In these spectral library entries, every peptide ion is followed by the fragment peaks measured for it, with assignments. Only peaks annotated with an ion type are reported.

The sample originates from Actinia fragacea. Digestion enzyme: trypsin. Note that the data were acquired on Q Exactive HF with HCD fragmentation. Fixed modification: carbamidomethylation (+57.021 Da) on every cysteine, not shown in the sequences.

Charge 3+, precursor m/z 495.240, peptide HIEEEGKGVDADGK
- m/z 102.055, Int. 18.4 imm E
- m/z 110.072, Int. 49.8 imm H
- m/z 129.103, Int. 100.0 y1-H2O+
- m/z 130.087, Int. 12.8 y1-NH3+
- m/z 147.113, Int. 16.8 y1+
- m/z 186.124, Int. 15.3 y2-H2O+
- m/z 187.108, Int. 4.8 y2-NH3+
- m/z 204.135, Int. 29.2 y2+
- m/z 223.156, Int. 29.1 a2+
- m/z 251.151, Int. 15.5 b2+
- m/z 319.162, Int. 4.3 y3+
- m/z 362.182, Int. 5.1 b3-H2O+
- m/z 390.199, Int. 5.1 y4+
- m/z 505.225, Int. 10.8 y5+
- m/z 509.236, Int. 4.5 b4+
- m/z 608.275, Int. 3.2 y12-H2O++
- m/z 617.282, Int. 3.6 y12++
- m/z 638.277, Int. 6.3 b5+
- m/z 640.788, Int. 3.3 b12++
- m/z 661.316, Int. 18.5 y7+
- m/z 695.301, Int. 3.1 b6+
Reliability: 0.99

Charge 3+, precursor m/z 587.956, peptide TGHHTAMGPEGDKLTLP
- m/z 110.071, Int. 17.2 imm H
- m/z 116.070, Int. 100.0 y1+
- m/z 131.081, Int. 11.2 a2+
- m/z 159.076, Int. 37.5 b2+
- m/z 296.134, Int. 8.7 b3+
- m/z 397.172, Int. 6.9 b8++
- m/z 433.191, Int. 6.0 b4+
- m/z 534.239, Int. 7.2 b5+
- m/z 605.275, Int. 13.0 b6+
- m/z 736.316, Int. 11.9 b7+
- m/z 758.849, Int. 6.9 b15-NH3++
- m/z 793.338, Int. 13.2 b8+
- m/z 802.401, Int. 75.1 y15++
- m/z 1191.478, Int. 7.0 b12+
Reliability: 0.99

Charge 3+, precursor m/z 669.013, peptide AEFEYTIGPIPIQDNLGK
- m/z 101.071, Int. 4.6 imm Q
- m/z 102.055, Int. 10.4 imm E
- m/z 120.080, Int. 48.5 imm F
- m/z 127.086, Int. 8.1 int(GP-CO)
- m/z 129.102, Int. 6.0 y1-H2O+
- m/z 136.075, Int. 9.2 imm Y
- m/z 155.081, Int. 24.1 int(GP)
- m/z 173.091, Int. 22.0 a2+
- m/z 183.148, Int. 49.9 int(PI-CO)
- m/z 201.086, Int. 27.3 b2+
- m/z 204.133, Int. 9.5 y2+
- m/z 211.143, Int. 16.3 int(PI)
- m/z 249.122, Int. 6.5 int(EF-CO)
- m/z 265.117, Int. 5.3 int(YT)
- m/z 268.163, Int. 7.4 int(IGP)
- m/z 277.117, Int. 16.3 int(EF)
- m/z 339.201, Int. 6.6 int(PIQ)
- m/z 348.153, Int. 10.5 b3+
- m/z 358.135, Int. 4.6 int(QDN)
- m/z 431.258, Int. 8.6 y4+
- m/z 440.178, Int. 5.0 int(FEY)
- m/z 442.742, Int. 37.9 y8++
- m/z 454.227, Int. 6.4 int(PIQD)
- m/z 477.195, Int. 5.9 b4+
- m/z 546.285, Int. 9.0 y5+
- m/z 568.267, Int. 5.6 int(PIQDN)
- m/z 640.260, Int. 7.3 b5+
- m/z 657.316, Int. 10.8 y6-NH3+
- m/z 674.343, Int. 27.1 y6+
- m/z 681.348, Int. 5.4 int(PIQDNL)
- m/z 723.291, Int. 7.7 b6-H2O+
- m/z 741.304, Int. 7.1 b6+
- m/z 787.424, Int. 11.0 y7+
- m/z 836.379, Int. 4.7 b7-H2O+
- m/z 867.456, Int. 6.2 y8-NH3+
- m/z 884.478, Int. 100.0 y8+
- m/z 893.397, Int. 10.7 b8-H2O+
- m/z 1094.606, Int. 4.7 y10+
- m/z 1151.633, Int. 8.9 y11+
Reliability: 0.99